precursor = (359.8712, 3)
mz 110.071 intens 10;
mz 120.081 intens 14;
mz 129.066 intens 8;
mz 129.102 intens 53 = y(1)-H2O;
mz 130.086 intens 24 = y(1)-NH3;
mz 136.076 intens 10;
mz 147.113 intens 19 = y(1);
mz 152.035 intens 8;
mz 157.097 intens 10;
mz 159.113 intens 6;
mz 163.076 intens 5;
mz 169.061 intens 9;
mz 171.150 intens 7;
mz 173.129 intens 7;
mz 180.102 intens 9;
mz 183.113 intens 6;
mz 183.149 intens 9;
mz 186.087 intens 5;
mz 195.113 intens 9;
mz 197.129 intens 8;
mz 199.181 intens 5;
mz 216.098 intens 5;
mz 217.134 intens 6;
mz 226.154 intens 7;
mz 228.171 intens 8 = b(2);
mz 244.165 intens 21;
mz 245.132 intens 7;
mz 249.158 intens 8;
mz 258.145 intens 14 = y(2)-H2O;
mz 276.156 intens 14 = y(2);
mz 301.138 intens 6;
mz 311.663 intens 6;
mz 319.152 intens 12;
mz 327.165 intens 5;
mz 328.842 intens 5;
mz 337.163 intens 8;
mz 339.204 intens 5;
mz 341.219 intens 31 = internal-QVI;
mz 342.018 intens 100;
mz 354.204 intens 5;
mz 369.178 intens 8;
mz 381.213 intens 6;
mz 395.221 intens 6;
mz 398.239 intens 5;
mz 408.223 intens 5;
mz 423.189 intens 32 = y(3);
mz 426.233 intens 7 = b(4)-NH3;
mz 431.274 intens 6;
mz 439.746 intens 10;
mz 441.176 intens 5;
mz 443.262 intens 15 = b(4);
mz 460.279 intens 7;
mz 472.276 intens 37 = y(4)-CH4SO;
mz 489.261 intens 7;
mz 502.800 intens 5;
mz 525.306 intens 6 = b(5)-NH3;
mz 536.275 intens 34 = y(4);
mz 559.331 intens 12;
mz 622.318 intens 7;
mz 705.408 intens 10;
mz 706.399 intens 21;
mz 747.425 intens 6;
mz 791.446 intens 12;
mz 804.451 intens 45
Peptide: KVSQVIM(+15.99)EK
Posterior probability: 0.99
Mass error: +1.7 ppm
Intensity explained: 36%
Bonds covered: 6 of 8
Source protein: PC4 and SFRS1-interacting protein (PSIP1, O75475)
Protein's organism: Homo sapiens
Order taken from the database: K1-V2, S3-Q4

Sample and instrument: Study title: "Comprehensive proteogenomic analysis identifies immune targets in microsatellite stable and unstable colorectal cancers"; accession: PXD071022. Taxonomy: Homo sapiens. The sample: material: primary tumor tissue (colon); clinical group: gastrointestinal stromal tumor; extract: HLA class I peptides (W6/32 immunoprecipitation). No protease was used to prepare these peptides. The instrument was Orbitrap Ascend.